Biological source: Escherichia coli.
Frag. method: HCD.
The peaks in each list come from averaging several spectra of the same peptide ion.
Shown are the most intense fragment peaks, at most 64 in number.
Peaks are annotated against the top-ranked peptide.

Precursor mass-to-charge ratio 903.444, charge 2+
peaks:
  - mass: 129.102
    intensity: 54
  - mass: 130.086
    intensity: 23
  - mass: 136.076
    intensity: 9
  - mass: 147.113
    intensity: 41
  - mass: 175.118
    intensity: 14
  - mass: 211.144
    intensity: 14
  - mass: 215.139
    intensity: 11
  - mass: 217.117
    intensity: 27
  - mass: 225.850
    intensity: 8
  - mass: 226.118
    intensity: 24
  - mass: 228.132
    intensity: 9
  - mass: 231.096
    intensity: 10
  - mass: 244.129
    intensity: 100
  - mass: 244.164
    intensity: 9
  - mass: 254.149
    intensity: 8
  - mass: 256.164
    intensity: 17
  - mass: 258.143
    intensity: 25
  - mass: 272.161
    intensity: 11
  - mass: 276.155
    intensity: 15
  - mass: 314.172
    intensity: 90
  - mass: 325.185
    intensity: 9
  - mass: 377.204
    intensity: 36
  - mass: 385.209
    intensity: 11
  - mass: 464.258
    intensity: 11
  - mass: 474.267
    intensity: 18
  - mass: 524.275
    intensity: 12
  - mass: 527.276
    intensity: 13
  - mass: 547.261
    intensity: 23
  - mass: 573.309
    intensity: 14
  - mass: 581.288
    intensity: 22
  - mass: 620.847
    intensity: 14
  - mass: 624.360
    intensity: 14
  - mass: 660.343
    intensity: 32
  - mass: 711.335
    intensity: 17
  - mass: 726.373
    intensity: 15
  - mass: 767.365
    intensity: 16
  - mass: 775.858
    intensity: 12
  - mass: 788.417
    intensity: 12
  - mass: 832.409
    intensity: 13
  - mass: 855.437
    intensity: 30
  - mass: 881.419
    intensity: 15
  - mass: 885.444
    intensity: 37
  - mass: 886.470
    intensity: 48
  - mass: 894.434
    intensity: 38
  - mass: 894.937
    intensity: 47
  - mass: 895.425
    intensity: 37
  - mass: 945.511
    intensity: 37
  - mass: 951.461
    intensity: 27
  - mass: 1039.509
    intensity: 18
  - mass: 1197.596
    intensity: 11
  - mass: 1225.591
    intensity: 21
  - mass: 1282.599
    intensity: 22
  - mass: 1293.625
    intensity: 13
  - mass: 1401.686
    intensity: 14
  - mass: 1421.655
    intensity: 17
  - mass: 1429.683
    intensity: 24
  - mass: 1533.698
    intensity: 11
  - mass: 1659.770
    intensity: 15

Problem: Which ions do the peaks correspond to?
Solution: 129.102: y1-H2O, 130.086: y1-NH3, 147.113: y1, 231.096: internal TE, 256.164: b3, 258.143: y2-H2O, 276.155: y2, 314.172: internal AIE, 377.204: y3, 385.209: b4, 524.275: y4, 581.288: y5, 711.335: y12++, 726.373: b7, 767.365: y6, 775.858: y13++, 832.409: y14++, 855.437: b8, 894.434: precursor-H2O++, 894.937: precursor-NH3++, 895.425: precursor-NH3++ isotope, 951.461: y8, 1039.509: b10, 1197.596: a11, 1225.591: b11, 1282.599: b12, 1293.625: y11, 1401.686: a13, 1421.655: y12, 1429.683: b13, 1533.698: y13-NH3, 1659.770: b15

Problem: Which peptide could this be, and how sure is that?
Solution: AAIEQGREPSWGFTEK
ID confidence: 99%

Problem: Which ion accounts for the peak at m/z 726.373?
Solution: For m/z 726.373, the assignment is b7: the first 7 residues (AAIEQGR), charge 1+.

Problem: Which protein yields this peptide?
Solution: Uncharacterized HTH-type transcriptional regulator YihL (yihL, P0ACM9), residues 88 to 103.

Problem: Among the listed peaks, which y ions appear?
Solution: y1, y2, y3, y4, y5, y6, y8, y11, y12, y13 and y14.